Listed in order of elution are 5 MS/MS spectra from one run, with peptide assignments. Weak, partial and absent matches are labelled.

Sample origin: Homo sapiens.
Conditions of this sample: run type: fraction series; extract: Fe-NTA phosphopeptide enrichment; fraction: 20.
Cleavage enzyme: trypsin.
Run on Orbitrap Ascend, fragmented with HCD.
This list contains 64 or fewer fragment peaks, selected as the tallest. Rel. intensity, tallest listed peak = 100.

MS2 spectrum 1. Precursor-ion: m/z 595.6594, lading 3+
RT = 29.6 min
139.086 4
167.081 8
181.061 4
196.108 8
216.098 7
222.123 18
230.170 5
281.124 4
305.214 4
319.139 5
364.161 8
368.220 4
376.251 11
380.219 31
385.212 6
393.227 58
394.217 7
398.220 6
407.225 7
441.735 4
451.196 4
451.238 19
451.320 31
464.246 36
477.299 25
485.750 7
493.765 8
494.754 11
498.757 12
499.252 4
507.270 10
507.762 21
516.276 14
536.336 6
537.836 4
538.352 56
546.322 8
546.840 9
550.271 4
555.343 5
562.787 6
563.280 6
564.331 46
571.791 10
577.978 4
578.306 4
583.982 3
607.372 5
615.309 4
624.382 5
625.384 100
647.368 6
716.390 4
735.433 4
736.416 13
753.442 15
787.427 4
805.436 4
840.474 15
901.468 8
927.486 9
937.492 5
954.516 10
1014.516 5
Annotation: nothing assigned
Leading candidate: no reliable match

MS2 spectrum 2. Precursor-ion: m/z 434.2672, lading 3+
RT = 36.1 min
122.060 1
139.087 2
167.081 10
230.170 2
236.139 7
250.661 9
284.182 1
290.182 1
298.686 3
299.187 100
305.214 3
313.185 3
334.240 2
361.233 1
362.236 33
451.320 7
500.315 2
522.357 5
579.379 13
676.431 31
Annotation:
- 362.24: b1
- 676.43: y4
- 579.38: y3
- 451.32: y1
- 522.36: y2
- 305.21: cleaved tag
- 500.32: a3
- 334.24: a1
Leading candidate: [TMTpro]-GPS[Dehydrated]PPGAK[TMTpro]
Reliability: 85%
Other contenders: anything else (prob. 15%)
Error: +0.1 ppm
Backbone bonds with an ion: 5 of 7
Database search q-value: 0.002

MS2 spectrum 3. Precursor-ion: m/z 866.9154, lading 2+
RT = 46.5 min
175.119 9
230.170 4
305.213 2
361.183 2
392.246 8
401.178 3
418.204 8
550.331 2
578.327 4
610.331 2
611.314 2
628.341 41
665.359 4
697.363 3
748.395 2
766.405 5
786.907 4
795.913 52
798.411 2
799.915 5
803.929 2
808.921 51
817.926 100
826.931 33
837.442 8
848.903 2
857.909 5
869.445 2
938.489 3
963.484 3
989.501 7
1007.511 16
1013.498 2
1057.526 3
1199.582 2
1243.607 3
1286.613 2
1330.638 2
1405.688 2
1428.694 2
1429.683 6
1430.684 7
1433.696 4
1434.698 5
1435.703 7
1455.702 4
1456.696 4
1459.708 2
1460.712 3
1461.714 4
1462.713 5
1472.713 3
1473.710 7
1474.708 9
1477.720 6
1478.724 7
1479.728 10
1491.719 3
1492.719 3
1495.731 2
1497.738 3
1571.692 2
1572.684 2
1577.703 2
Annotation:
- 817.93: parent-98(2+)
- 628.34: y6
- 1007.51: b7-98
- 175.12: y1
- 418.20: y4
- 392.25: b1
- 837.44: b5
- 857.91: parent-18(2+)
- 766.41: b4
- 665.36: b3
- 578.33: b2
- 1243.61: y12-98
- 938.49: b6
- 401.18: y4-17
- 697.36: y7-98
- 1057.53: y11-98
- 361.18: y3
- 305.21: cleaved tag
- 611.31: y6-17
- 748.40: b4-18
- 798.41: y8-98
- 610.33: y6-18
- 869.45: y9-98
- 550.33: a2
Leading candidate: [TMTpro]-SWSTATS[Phospho]PLGGER
Reliability: 99%
Error: +0.5 ppm
Backbone bonds with an ion: 10 of 12

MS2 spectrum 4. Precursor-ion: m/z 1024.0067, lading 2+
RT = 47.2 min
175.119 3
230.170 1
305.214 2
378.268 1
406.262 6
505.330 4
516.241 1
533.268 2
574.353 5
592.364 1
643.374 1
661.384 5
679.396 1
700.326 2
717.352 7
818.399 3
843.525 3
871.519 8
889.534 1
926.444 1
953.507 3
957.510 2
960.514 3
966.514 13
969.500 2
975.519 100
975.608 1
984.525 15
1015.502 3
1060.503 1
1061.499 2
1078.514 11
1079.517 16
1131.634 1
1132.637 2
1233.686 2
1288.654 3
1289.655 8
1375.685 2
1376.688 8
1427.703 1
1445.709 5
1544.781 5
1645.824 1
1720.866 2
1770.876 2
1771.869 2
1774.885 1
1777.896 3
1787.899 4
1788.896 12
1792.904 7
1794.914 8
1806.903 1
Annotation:
- 1078.51: y10
- 871.52: b6-98
- 717.35: y7
- 406.26: b1
- 574.35: b3-18
- 661.38: b4-98
- 505.33: b2
- 818.40: y8
- 1288.65: y12
- 1015.50: parent-17(2+)
- 175.12: y1
- 1061.50: y10-17
- 969.50: b6
- 1132.64: b8-98 isotope
- 533.27: y5
- 305.21: cleaved tag
- 700.33: y7-17
- 516.24: y5-17
- 1131.63: b8-98
- 378.27: a1
- 592.36: b3
- 1427.70: b10
- 1060.50: y10-18
Leading candidate: [TMTpro]-TVSS[Phospho]PIPYTPSPSSSR
Reliability: 50%
Other contenders: [TMTpro]-TVS[Phospho]SPIPYTPSPSSSR (prob. 45%)
Same sequence; the site is what is uncertain.

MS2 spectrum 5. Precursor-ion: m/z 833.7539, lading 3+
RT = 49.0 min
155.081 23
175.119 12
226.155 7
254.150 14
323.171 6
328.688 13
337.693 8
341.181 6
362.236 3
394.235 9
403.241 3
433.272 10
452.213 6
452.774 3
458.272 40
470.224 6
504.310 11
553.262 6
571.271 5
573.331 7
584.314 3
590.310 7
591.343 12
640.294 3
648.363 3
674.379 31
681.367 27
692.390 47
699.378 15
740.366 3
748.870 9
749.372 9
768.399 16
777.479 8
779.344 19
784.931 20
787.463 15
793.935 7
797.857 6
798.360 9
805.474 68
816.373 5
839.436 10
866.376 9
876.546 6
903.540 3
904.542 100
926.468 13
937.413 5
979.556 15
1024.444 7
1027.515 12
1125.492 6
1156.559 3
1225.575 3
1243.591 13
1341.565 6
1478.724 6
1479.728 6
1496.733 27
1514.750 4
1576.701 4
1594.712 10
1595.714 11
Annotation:
- 904.54: b7
- 805.47: b6
- 692.39: b5
- 458.27: y4
- 674.38: b5-18
- 1496.73: y16-98
- 681.37: y7-98
- 155.08: internal-PG
- 779.34: y7
- 768.40: y8-98
- 787.46: b6-18
- 254.15: internal-VPG
- 926.47: y10-98
- 1243.59: y13-98
- 1027.52: y11-98
- 175.12: y1
- 591.34: b4
- 504.31: b3
- 1595.71: y16 isotope
- 1594.71: y16
- 433.27: b2
- 839.44: y9-98
- 749.37: y16-98(2+) isotope
- 798.36: y16(2+) isotope
- 748.87: y16-98(2+)
- 866.38: y8
- 777.48: a6
- 1024.44: y10
- 573.33: b4-18
- 470.22: internal-PGVSE
- 1125.49: y11
- 876.55: a7
- 797.86: y16(2+)
- 1341.57: y13
- 341.18: internal-PGVS
- 571.27: internal-PGVSET
- 937.41: y9
- 1576.70: y16-18
- 1156.56: y12-98
- 584.31: y6-98
- 362.24: b1
Leading candidate: [TMTpro]-GAASTLVPGVSETSASPGS[Phospho]PSVR as its M+1 isotope
Reliability: 98%
Backbone bonds with an ion: 15 of 22
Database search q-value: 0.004